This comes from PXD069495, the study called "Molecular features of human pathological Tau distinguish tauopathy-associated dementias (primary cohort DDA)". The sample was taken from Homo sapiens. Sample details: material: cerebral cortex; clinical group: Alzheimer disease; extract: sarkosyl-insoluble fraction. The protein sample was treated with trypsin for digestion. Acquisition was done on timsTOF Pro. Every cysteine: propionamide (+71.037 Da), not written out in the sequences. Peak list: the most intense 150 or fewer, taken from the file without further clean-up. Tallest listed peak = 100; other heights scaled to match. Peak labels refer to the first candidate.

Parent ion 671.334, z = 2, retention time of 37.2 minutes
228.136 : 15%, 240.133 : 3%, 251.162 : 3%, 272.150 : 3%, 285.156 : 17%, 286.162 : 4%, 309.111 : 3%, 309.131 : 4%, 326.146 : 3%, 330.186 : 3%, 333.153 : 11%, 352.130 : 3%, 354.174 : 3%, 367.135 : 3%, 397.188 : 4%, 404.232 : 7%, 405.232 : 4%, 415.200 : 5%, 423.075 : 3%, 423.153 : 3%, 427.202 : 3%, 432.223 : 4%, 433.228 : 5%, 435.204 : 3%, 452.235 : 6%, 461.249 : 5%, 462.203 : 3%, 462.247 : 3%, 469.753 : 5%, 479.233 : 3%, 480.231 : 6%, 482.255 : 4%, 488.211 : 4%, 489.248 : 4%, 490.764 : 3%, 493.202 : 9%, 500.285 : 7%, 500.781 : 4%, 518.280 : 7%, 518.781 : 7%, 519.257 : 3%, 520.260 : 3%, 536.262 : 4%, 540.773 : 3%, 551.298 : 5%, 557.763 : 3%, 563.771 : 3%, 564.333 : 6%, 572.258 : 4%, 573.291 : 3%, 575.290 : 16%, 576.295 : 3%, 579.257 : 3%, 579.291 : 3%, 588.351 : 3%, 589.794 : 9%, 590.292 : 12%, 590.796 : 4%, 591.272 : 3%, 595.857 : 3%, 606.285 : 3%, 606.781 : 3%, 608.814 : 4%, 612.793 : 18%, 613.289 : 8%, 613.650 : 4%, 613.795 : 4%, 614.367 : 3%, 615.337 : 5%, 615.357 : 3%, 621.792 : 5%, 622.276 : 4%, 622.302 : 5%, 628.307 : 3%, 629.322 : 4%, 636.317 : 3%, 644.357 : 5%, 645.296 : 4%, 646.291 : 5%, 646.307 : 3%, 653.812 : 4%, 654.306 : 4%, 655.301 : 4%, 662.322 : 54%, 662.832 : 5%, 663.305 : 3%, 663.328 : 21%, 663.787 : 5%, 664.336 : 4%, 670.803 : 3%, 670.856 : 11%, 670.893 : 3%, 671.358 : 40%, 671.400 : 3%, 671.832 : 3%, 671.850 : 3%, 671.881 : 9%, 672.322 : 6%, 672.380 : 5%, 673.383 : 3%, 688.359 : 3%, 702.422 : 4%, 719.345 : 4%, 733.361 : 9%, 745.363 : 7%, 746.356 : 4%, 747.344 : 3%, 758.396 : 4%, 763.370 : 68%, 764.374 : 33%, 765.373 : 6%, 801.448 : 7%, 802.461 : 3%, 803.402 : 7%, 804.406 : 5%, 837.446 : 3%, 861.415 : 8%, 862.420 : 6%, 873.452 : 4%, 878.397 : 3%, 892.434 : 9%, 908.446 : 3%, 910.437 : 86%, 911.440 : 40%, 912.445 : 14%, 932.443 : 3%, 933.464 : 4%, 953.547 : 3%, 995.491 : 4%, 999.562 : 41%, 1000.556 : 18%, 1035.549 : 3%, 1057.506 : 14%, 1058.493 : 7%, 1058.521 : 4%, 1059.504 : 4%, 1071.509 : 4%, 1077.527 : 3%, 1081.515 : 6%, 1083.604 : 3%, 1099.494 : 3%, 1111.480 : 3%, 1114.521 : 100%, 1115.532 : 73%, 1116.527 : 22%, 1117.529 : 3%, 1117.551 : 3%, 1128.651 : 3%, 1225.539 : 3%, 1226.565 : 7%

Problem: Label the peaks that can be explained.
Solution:
ion	m/z
y4	461.25
y5	575.29
y6	662.32
y7	763.37
y8	910.44
y9	1057.51
y10	1114.52
y10(2+)	557.76
y11(2+)	621.79
b2	228.14
b3	285.16
b4	432.22
b5	579.29
y6-NH3	645.30
y7-H2O	745.36
y7-NH3	746.36
y8-H2O	892.43
y9-H2O(2+)	520.26
y11-NH3	1225.54
y11-H2O(2+)	612.79
b4-NH3	415.20
b6-NH3	663.31
a4	404.23
a5	551.30
internal-QGF	333.15
b3 isotope	286.16
a4 isotope	405.23
y5 isotope	576.30
y11-H2O(2+) isotope	613.29
y11-H2O(2+) 2nd isotope	613.80
y6 isotope	663.33
y6 2nd isotope	664.34
y7 isotope	764.37
y7 2nd isotope	765.37
y8 isotope	911.44
y8 2nd isotope	912.45
y10 isotope	1115.53
y10 2nd isotope	1116.53
y10 3rd isotope	1117.53

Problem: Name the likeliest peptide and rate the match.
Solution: VQGFFTSNNATR
Match probability: 99%

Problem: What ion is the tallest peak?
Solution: What appears at m/z 1114.521 is y10, namely the last 10 residues (GFFTSNNATR), charge 1+.